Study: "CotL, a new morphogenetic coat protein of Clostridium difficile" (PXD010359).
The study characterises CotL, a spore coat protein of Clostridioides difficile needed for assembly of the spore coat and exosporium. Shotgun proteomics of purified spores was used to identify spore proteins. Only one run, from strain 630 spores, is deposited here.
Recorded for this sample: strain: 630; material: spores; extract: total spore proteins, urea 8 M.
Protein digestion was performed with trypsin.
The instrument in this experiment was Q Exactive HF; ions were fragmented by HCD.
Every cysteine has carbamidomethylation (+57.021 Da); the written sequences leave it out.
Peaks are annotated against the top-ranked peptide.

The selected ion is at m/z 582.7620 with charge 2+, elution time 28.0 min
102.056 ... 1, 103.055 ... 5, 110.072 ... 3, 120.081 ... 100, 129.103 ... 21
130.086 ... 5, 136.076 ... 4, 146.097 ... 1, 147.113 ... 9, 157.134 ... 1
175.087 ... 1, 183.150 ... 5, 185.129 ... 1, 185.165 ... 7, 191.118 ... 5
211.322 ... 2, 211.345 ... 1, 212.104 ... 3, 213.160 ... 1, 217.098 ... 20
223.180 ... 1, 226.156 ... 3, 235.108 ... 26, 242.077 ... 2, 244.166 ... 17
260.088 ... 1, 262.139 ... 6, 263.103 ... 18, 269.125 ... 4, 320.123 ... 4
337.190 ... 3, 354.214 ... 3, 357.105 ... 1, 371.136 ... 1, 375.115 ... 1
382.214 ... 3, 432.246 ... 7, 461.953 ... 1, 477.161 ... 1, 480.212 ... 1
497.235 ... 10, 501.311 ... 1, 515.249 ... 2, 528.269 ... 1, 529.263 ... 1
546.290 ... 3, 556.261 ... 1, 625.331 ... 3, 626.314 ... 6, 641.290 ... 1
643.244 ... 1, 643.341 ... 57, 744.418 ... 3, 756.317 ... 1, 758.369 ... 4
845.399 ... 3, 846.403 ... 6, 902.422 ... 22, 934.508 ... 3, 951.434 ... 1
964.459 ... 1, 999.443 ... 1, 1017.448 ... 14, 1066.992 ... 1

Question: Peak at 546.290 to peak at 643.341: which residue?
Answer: The interval measures 97.051 and matches proline (P), residue mass 97.053.

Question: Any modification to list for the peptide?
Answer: None.

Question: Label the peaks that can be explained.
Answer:
147.113: y1
262.139: y2
432.246: y4
546.290: y5
643.341: y6
758.369: y7
845.399: y8
902.422: y9
1017.448: y10
263.103: b2
320.123: b3
129.103: y1-H2O
130.086: y1-NH3
529.263: y5-NH3
625.331: y6-H2O
626.314: y6-NH3
999.443: y10-H2O
235.108: a2
212.104: int. PN
242.077: int. DGS-H2O
260.088: int. DGS
269.125: int. PNG
375.115: int. DGSD
497.235: int. PNGLD
120.081: F immonium

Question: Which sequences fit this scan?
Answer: FDGSDPNGLDK
Assignment confidence: high

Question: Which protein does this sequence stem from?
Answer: Bifunctional carbon monoxide dehydrogenase/acetyl-CoA synthase, subunit delta (CD630_07250, Q189S1), residues 96 to 106.

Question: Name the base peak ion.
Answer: Peak at m/z 120.081, assigned F immonium: the immonium ion of phenylalanine.

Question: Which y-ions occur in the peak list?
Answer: y1, y2, y4, y5, y6, y7, y8, y9 and y10.

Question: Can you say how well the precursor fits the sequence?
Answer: We calculate m/z 582.7620, so the error is 0.0 ppm.